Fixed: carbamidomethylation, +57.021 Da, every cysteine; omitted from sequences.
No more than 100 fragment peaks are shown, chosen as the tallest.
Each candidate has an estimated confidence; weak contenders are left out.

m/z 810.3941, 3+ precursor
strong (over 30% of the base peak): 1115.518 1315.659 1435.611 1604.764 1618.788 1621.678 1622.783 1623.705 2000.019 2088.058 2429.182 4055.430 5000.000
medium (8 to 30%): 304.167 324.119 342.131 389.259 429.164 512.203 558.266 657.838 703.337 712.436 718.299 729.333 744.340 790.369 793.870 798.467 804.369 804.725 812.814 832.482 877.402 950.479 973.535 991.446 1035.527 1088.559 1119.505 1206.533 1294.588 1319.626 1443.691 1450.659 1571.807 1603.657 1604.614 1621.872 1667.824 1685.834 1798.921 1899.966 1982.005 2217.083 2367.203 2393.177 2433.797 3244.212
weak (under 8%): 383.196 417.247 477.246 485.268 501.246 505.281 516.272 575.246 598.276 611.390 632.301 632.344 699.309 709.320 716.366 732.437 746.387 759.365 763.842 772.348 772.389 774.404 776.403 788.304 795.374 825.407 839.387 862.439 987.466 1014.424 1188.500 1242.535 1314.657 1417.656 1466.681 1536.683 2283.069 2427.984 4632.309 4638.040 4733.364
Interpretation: DPESTTLNKEPEDSSSTTLHIK, probability 99%
Modifications: none
Matched intensity: 29%
Cleavages seen: 15 of 21
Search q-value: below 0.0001
Observed mass: 2428.160 Da
Order not shown by the fragments: D1-P2, P11-E12, T18-I21
Annotation:
- 611.390: y5
- 712.436: y6
- 973.535: y9
- 1088.559: y10
- 1314.657: y12
- 657.838: y12(2+)
- 1443.691: y13
- 1571.807: y14
- 1685.834: y15
- 1798.921: y16
- 1899.966: y17
- 950.479: y17(2+)
- 2088.058: y19
- 2217.083: y20
- 342.131: b3
- 429.164: b4
- 744.340: b7
- 1115.518: b10
- 558.266: b10(2+)
- 772.348: b14(2+)
- 2283.069: b21
- 1667.824: y15-H2O
- 1035.527: y19-H2O(2+)
- 324.119: b3-H2O
- 512.203: b5-H2O
- 598.276: b11-NH3(2+)
- 763.842: b14-NH3(2+)
- 804.725: precursor-NH3(3+)
- 2429.182: precursor

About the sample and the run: This one is from Adineta vaga. The sample was digested using trypsin. Acquisition was done on timsTOF Pro.